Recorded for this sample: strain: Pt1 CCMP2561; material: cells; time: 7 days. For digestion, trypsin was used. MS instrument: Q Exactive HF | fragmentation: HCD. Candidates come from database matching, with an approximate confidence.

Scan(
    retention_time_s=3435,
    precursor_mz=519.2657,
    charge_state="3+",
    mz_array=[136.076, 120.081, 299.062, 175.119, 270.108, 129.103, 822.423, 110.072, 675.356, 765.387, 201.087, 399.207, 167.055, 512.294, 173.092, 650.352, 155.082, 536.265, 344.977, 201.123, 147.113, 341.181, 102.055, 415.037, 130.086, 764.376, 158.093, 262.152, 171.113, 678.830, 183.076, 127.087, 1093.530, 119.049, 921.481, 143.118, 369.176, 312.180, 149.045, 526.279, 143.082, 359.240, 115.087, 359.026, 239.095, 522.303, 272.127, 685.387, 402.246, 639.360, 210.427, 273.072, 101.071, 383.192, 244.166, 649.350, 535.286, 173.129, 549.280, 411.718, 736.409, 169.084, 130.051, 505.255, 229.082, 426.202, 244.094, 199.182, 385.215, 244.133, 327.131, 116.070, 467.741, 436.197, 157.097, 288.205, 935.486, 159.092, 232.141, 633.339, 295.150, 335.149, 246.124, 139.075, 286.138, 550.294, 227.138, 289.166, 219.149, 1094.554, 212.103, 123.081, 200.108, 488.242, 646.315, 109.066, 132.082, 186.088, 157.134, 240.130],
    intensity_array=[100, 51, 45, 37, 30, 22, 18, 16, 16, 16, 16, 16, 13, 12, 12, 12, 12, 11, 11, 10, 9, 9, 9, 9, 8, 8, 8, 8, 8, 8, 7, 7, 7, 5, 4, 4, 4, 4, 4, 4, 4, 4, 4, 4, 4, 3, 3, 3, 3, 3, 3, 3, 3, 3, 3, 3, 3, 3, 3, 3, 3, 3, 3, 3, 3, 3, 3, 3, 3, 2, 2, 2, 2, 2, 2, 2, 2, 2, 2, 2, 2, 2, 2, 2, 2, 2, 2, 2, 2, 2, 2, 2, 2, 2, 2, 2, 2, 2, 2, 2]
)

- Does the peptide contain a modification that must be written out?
  The answer is no.

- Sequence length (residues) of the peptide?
  Number of residues: 14.

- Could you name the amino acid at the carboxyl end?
  Arginine (R).

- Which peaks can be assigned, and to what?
  175.119 y1 +R, 288.205 y2 +I, 359.240 y3 +A, 522.303 y4 +Y, 650.352 y5 +Q, 765.387 y6 +D, 383.192 y6++, 921.481 y8 +GV, 158.093 y1-NH3, 633.339 y5-NH3, 101.071 imm(Q), 120.081 imm(F), 136.076 imm(Y)

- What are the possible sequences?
  FADTVTGVDQYAIR - 98%